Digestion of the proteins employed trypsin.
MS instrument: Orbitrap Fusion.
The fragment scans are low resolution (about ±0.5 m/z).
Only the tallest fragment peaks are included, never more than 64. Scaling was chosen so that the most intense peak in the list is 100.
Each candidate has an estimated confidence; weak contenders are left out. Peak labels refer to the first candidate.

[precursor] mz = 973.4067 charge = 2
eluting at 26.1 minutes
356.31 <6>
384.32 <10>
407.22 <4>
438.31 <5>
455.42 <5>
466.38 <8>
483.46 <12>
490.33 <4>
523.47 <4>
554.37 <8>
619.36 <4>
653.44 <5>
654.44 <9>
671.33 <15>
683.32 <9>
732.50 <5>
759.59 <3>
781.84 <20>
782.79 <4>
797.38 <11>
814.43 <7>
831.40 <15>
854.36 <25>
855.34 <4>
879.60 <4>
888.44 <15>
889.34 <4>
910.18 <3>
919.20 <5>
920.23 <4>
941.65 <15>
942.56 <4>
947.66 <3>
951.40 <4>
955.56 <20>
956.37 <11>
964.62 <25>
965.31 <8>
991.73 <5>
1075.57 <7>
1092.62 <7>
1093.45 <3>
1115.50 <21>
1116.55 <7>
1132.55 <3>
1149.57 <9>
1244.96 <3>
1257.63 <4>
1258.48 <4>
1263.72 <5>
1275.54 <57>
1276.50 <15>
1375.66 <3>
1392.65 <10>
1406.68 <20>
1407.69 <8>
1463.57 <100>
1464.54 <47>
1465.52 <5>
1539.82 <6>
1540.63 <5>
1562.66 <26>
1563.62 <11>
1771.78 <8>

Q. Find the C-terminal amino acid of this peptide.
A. Residue: arginine (R).

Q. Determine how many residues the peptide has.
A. Length: 17 residues.

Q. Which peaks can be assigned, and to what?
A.
1463.57,y12
1275.54,y10
1464.54,y12 M+1
1562.66,y13
854.36,y7
964.62,precursor-18^2
1115.50,y9
781.84,y13^2
1406.68,y11
955.56,y8
831.40,b8 or y14^2
1276.50,y10 M+1
888.44,y15^2
671.33,b7
483.46,b5
1563.62,y13 M+1
956.37,y8 M+1
797.38,y6
384.32,b4
1392.65,b13
683.32,y5
1149.57,b11
654.44,b7-17
554.37,y4
965.31,precursor-17^2
466.38,b5-17
1407.69,y11 M+1
1771.78,b16
1092.62,b10
1075.57,b10-17
1116.55,y9 M+1
814.43,b8-17
1539.82,b14
356.31,a4
732.50,y12^2
1263.72,b12
455.42,a5
653.44,b7-18
1540.63,b14 M+1
407.22,y3
523.47,b6-17
1258.48,y10-17
1257.63,y10-18
855.34,y7 M+1
1132.55,b11-17
1375.66,b13-17
1093.45,b10 M+1

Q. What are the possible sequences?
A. GINVVGMC[Carbamidomethyl]C[Carbamidomethyl]TGNEM[Oxidation]TMR
Chance of being right: 0.90
Close rivals: GINVVGMC[Carbamidomethyl]C[Carbamidomethyl]TGNEMTM[Oxidation]R - 0.05